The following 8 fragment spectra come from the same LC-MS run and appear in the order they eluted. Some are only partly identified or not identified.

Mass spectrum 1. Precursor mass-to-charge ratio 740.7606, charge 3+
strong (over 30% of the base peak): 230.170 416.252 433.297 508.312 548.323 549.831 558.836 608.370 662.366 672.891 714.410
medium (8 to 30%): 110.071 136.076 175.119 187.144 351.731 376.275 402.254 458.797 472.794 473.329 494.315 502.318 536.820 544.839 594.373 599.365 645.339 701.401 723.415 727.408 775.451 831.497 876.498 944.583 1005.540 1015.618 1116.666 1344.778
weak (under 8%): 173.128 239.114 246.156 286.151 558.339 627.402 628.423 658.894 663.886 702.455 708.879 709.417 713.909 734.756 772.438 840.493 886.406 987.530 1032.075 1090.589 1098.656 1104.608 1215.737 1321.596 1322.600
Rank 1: (tmt)-K(tmt)DEIATVETINN(deam)GK(tmt) - 99%
Fragment assignments: 230.170 = whole tag, 351.731 = b2++, 376.275 = y1+, 416.252 = b3++, 433.297 = y2+, 472.794 = b4++, 508.312 = b5++, 548.323 = y3+, 549.831 = b6-H2O++, 558.836 = b6++, 599.365 = b7-H2O++, 608.370 = b7++, 645.339 = y4-NH3+, 662.366 = y4+, 663.886 = b8-H2O++, 672.891 = b8++, 702.455 = b2+, 714.410 = b9-H2O++, 723.415 = b9++, 734.756 = parent-H2O+++, 775.451 = y5+, 831.497 = b3+, 876.498 = y6+, 944.583 = b4+, 987.530 = y7-H2O+, 1005.540 = y7+, 1015.618 = b5+, 1098.656 = b6-H2O+, 1104.608 = y8+, 1116.666 = b6+, 1215.737 = b7+, 1344.778 = b8+

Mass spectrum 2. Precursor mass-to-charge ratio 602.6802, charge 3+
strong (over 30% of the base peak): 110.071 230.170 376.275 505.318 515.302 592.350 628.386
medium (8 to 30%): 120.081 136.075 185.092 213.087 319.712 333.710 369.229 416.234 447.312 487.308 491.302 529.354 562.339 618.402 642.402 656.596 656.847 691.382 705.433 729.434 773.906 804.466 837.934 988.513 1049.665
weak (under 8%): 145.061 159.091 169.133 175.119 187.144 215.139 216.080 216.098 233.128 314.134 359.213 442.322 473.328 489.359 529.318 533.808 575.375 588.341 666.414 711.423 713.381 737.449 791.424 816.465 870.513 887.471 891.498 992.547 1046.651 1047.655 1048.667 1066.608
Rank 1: (tmt)-DAVITSN(deam)GLLTDK(tmt) - 95%
Fragment assignments: 230.170 = whole tag, 376.275 = y1+, 416.234 = b2+, 487.308 = a3+, 491.302 = y2+, 515.302 = b3+, 592.350 = y3+, 628.386 = b4+, 705.433 = y4+, 711.423 = b5-H2O+, 729.434 = b5+, 816.465 = b6+, 988.513 = b8+

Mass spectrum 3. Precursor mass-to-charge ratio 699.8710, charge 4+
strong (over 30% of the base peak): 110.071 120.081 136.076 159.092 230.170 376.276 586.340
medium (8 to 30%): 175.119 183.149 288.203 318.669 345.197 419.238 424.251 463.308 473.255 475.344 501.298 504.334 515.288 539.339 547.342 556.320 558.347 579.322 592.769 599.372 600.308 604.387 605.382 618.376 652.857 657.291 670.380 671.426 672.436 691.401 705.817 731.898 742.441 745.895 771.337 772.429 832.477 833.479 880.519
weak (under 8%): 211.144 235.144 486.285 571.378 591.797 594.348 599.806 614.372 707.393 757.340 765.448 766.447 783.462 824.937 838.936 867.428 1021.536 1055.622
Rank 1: (tmt)-TGHRPPNPAFWWVN(deam)GSGTEVK(tmt) - 75%
Fragment assignments: 110.071 = immonium H, 120.081 = immonium F, 159.092 = immonium W, 230.170 = whole tag, 376.276 = y1+, 475.344 = y2+, 579.322 = b9++, 604.387 = y3+, 652.857 = b10++, 745.895 = b11++, 838.936 = b12++, 1021.536 = y8+

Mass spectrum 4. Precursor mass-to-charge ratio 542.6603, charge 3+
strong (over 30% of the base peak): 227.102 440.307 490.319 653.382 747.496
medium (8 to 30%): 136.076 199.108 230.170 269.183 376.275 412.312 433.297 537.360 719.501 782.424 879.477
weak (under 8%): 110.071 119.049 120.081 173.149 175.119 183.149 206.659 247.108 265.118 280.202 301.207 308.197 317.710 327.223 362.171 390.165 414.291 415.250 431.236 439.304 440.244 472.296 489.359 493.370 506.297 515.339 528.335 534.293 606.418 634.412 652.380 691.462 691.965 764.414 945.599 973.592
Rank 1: (tmt)-PLPPLPEYGGK(tmt) - 99%
Fragment assignments: 136.076 = immonium Y, 199.108 = int PE-CO, 227.102 = int PE, 230.170 = whole tag, 308.197 = int LPP, 327.223 = b1+, 376.275 = y1+, 390.165 = int PEY, 412.312 = a2+, 431.236 = y6-H2O++, 433.297 = y2+, 440.244 = y6++, 440.307 = b2+, 490.319 = y3+, 534.293 = int PPLPE, 537.360 = b3+, 606.418 = a4+, 634.412 = b4+, 653.382 = y4+, 719.501 = a5+, 747.496 = b5+, 764.414 = y5-H2O+, 782.424 = y5+, 879.477 = y6+, 945.599 = a7+, 973.592 = b7+

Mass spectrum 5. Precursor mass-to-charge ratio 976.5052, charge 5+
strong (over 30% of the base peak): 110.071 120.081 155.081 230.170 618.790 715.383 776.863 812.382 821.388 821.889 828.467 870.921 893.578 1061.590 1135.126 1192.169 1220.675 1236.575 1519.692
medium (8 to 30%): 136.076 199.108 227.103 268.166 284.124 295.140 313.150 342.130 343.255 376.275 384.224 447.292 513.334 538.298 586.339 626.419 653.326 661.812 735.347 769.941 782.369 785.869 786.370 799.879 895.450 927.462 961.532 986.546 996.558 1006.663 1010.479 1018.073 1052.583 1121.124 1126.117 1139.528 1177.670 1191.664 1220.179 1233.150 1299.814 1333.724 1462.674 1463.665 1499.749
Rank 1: (tmt)-AYFQQHGC(cam)TFTAVIPTNVFGPYDNFNIEDGHVLPGLIHK(tmt) with an M+3 precursor - 85%
Fragment assignments: 110.071 = immonium H, 120.081 = immonium F, 136.076 = immonium Y, 230.170 = whole tag, 268.166 = int LPG, 295.140 = int PTN-H2O, 313.150 = int PTN, 376.275 = y1+, 447.292 = y6++, 513.334 = y2+, 626.419 = y3+, 661.812 = b9++, 735.347 = b10++, 776.863 = b11-H2O++, 785.869 = b11++, 786.370 = b11++ 13C, 812.382 = b12-H2O++, 821.388 = b12++, 821.889 = b12++ 13C, 870.921 = b13++, 893.578 = y6+, 927.462 = b14++, 1006.663 = y7+, 1299.814 = y10+

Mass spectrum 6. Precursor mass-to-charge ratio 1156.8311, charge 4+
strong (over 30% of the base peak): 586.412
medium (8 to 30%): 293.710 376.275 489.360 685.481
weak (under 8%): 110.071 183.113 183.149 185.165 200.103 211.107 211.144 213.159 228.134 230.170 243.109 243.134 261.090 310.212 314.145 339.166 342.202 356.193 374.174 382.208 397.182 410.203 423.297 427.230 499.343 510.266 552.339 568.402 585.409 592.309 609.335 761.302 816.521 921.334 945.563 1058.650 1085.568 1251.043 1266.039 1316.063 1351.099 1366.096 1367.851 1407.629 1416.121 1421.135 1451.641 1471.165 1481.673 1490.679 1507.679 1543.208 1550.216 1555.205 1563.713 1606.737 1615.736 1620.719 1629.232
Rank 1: LNQATVTSNRPGLFYGQC(cam)SEIC(cam)GSNHSFMPIVLEMVPLK(tmt) - 90%
Fragment assignments: 110.071 = immonium H, 183.149 = int PI-CO, 185.165 = int IV-CO, 200.103 = int QA, 211.107 = b2-NH3+, 211.144 = int PI, 213.159 = int IV, 228.134 = b2+, 230.170 = whole tag, 243.109 = int NQ, 243.134 = int EI, 261.090 = int EM, 293.710 = y3++, 310.212 = int PIV, 314.145 = int NQA, 339.166 = b3-NH3+, 342.202 = int VLE, 356.193 = b3+, 374.174 = int LEM, 376.275 = y1+, 410.203 = b4-NH3+, 423.297 = int PIVL, 427.230 = b4+, 489.360 = y2+, 510.266 = b5-H2O+, 552.339 = int PIVLE, 568.402 = y3-H2O+, 586.412 = y3+, 609.335 = b6-H2O+, 685.481 = y4+, 816.521 = y5+, 945.563 = y6+, 1058.650 = y7+, 1085.568 = b10+, 1367.851 = y10+, 1481.673 = b27-NH3++, 1555.205 = b28-NH3++, 1563.713 = b28++, 1620.719 = b29-NH3++, 1629.232 = b29++

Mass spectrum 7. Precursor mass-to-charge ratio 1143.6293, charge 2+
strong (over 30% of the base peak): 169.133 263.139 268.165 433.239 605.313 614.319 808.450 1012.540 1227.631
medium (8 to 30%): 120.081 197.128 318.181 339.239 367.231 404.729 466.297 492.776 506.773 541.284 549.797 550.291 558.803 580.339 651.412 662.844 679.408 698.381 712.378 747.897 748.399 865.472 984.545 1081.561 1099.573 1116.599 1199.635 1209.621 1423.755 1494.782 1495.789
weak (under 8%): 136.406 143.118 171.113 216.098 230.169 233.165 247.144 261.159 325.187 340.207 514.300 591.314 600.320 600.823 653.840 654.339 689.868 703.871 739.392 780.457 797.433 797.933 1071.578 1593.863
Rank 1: (tmt)-HVNVEGFSQPVAVFLGIPF - 99%
Fragment assignments: 120.081 = immonium F, 143.118 = int VA-CO, 169.133 = int PV-CO, 171.113 = int VA, 197.128 = int PV, 216.098 = int SQ, 230.169 = whole tag, 233.165 = int FL-CO, 247.144 = int VF, 261.159 = int FL, 263.139 = y2+, 268.165 = int PVA, 318.181 = int AVF, 325.187 = int QPV, 367.231 = b1+, 433.239 = y4+, 466.297 = b2+, 514.300 = int PVAVF, 580.339 = b3+, 605.313 = b9-H2O++, 614.319 = b9++, 651.412 = a4+, 653.840 = b10-H2O++, 654.339 = b10-H2O++ 13C, 662.844 = b10++, 679.408 = b4+, 703.871 = b11-NH3++, 712.378 = b11++, 739.392 = b12-NH3++, 747.897 = b12++, 748.399 = b12++ 13C, 780.457 = a5+, 797.433 = b13++, 797.933 = b13++ 13C, 808.450 = b5+, 865.472 = b6+, 984.545 = a7+, 1012.540 = b7+, 1071.578 = a8+, 1081.561 = b8-H2O+, 1099.573 = b8+, 1199.635 = a9+, 1209.621 = b9-H2O+, 1227.631 = b9+, 1423.755 = b11+, 1494.782 = b12+, 1495.789 = b12+ 13C, 1593.863 = b13+

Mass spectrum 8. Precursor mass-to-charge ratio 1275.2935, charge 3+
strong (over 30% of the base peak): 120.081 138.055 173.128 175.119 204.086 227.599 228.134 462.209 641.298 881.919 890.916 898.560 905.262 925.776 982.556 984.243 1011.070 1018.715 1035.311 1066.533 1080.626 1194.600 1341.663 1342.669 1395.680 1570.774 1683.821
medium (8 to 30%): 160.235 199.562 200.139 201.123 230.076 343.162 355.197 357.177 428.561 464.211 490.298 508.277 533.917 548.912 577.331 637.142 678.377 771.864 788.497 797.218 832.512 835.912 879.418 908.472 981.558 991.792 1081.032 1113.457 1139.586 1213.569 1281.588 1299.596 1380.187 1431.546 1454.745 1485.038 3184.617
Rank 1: QVNHIEQSEFSLENLASTINDLFGAGTETTSTTLR - 90%
Fragment assignments: 120.081 = immonium F, 175.119 = y1+, 200.139 = a2+, 228.134 = b2+, 343.162 = int IND, 357.177 = int LEN, 462.209 = b4-NH3+, 490.298 = y4+, 577.331 = y5+, 641.298 = b11-H2O++, 678.377 = y6+, 908.472 = y8+, 1066.533 = y10+, 1194.600 = y12+, 1281.588 = b11-H2O+, 1299.596 = b11+, 1341.663 = y13+, 1342.669 = y13+ 13C, 1380.187 = y26++, 1454.745 = y14+, 1683.821 = y16+

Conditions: Source species: Mus musculus. Sample details: strain: C57BL/6N; sex: male and female mixed in TMT set. Proteins were proteolysed with trypsin. The fragmentation method was HCD, and the measurements were made on Orbitrap Exploris 240.